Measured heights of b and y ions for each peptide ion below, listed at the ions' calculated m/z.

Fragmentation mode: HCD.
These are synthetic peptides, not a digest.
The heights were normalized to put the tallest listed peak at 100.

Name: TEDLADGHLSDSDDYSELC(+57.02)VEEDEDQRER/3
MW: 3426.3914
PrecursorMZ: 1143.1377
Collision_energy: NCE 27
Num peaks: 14
294.664 22 y4++
346.124 22 b3
416.699 22 y6++
839.353 22 b8
952.437 22 b9
978.916 33 y15++
1036.429 22 y16++
1137.459 100 y18++
1238.488 44 y20++
1295.030 33 y21++
1363.560 11 y22++
1392.070 22 y23++
1449.584 22 y24++
1485.102 11 y25++

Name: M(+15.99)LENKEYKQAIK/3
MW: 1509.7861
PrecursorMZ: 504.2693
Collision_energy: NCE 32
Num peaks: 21
147.113 83 y1
260.197 19 y2
261.127 29 b2
294.197 3 y5++
331.234 18 y3
375.729 67 y6++
390.169 13 b3
440.250 4 y7++
459.293 29 y4
526.758 3 b8++
561.319 43 y9++
587.388 31 y5
590.787 6 b9++
625.841 100 y10++
682.383 69 y11++
750.451 40 y6
761.350 16 b6
879.493 27 y7
924.413 5 b7
1007.588 6 y8
1121.631 3 y9

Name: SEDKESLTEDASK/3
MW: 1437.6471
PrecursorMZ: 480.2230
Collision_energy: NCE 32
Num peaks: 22
147.113 15 y1
217.082 35 b2
234.145 34 y2
305.182 34 y3
325.653 10 y6++
332.109 6 b3
338.643 4 b6++
382.195 1 y7++
420.209 50 y4
445.709 3 b8++
460.204 14 b4
549.251 58 y5
554.280 7 y10++
589.246 12 b5
611.794 19 y11++
650.299 100 y6
676.278 42 b6
763.383 8 y7
789.362 11 b7
850.415 15 y8
890.410 1 b8
979.458 12 y9

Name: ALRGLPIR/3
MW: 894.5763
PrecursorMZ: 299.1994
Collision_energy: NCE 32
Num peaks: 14
175.119 100 y1
185.128 2 b2
193.132 23 y3++
249.674 3 y4++
288.203 66 y2
341.230 14 b3
356.235 7 y6++
361.240 6 b7++
385.256 88 y3
398.251 22 b4
412.777 8 y7++
498.340 4 y4
511.335 9 b5
555.361 10 y5

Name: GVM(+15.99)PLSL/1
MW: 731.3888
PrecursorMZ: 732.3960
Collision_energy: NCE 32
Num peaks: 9
157.097 23 b2
219.134 14 y2
304.133 71 b3
332.218 7 y3
401.185 11 b4
429.271 100 y4
514.269 9 b5
576.306 12 y5
601.301 5 b6

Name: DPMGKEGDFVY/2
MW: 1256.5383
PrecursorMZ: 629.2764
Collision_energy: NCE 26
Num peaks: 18
182.081 56 y1
213.087 9 b2
281.150 18 y2
344.127 5 b3
401.149 3 b4
415.671 3 b8++
489.205 33 b9++
529.244 3 b5
538.740 19 b10++
571.763 9 y10++
658.286 3 b6
715.308 4 b7
830.335 15 b8
857.404 3 y7
914.425 23 y8
977.403 100 b9
1045.466 12 y9
1076.472 44 b10

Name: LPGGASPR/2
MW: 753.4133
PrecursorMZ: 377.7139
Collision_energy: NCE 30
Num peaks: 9
175.119 3 y1
211.144 3 b2
272.172 2 y2
321.172 100 y7++
359.204 4 y3
430.241 3 y4
487.262 18 y5
544.284 93 y6
641.337 18 y7

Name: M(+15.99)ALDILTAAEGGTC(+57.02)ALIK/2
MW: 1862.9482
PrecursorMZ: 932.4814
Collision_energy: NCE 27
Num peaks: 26
147.113 6 y1
219.080 22 b2
260.197 8 y2
332.164 32 b3
373.281 5 y3
444.318 5 y4
447.191 65 b4
560.275 47 b5
604.349 5 y5
673.359 20 b6
705.396 5 y6
762.418 11 y7
774.407 11 b7
819.439 44 y8
845.444 10 b8
916.481 6 b9
948.482 38 y9
1019.519 73 y10
1045.523 9 b10
1090.556 55 y11
1191.604 100 y12
1304.688 78 y13
1417.772 16 y14
1491.682 1 b15
1532.799 28 y15
1645.883 5 y16

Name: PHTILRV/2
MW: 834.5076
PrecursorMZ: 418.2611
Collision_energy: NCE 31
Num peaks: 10
118.086 1 y1
235.119 72 b2
274.187 2 y2
336.167 2 b3
359.722 8 b6++
369.735 43 y6++
387.271 6 y3
500.355 19 y4
601.403 100 y5
738.462 22 y6

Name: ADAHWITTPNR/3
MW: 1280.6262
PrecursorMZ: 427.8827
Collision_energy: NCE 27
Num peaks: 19
175.119 15 y1
187.071 9 b2
193.611 20 y3++
244.135 3 y4++
289.162 10 y2
386.215 100 y3
395.167 15 b4
398.193 5 b7++
487.262 31 y4
512.770 5 y8++
548.288 8 y9++
554.265 3 b10++
581.247 18 b5
588.310 32 y5
605.802 12 y10++
694.331 13 b6
701.394 8 y6
795.378 5 b7
887.473 12 y7

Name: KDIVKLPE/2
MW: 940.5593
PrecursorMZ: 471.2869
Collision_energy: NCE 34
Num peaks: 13
148.060 1 y1
244.129 9 b2
245.113 100 y2
357.213 7 b3
358.197 8 y3
397.760 3 b7++
456.282 11 b4
486.292 5 y4
584.377 5 b5
585.361 4 y5
697.461 9 b6
698.445 4 y6
813.472 3 y7

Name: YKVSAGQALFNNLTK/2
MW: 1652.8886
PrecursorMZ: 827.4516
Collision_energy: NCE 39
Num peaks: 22
147.113 41 y1
248.160 55 y2
292.166 100 b2
361.245 21 y3
391.234 76 b3
475.287 26 y4
478.266 6 b4
549.303 7 b5
589.330 41 y5
606.325 4 b6
734.383 5 b7
736.399 38 y6
805.420 9 b8
849.483 20 y7
918.504 6 b9
920.520 19 y8
1048.579 5 y9
1065.573 5 b10
1105.600 12 y10
1176.637 7 y11
1263.669 9 y12
1362.738 7 y13

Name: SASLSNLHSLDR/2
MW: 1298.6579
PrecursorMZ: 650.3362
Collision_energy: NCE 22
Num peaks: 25
159.076 10 b2
175.119 26 y1
246.108 20 b3
290.146 10 y2
359.193 8 b4
403.230 9 y3
427.728 4 y7++
446.225 6 b5
471.244 19 y8++
490.262 45 y4
527.786 24 y9++
560.267 8 b6
571.302 100 y10++
606.820 10 y11++
627.321 64 y5
673.352 16 b7
740.405 19 y6
810.410 29 b8
854.448 30 y7
897.442 5 b9
941.480 54 y8
1010.527 4 b10
1054.564 8 y9
1125.553 18 b11
1141.596 10 y10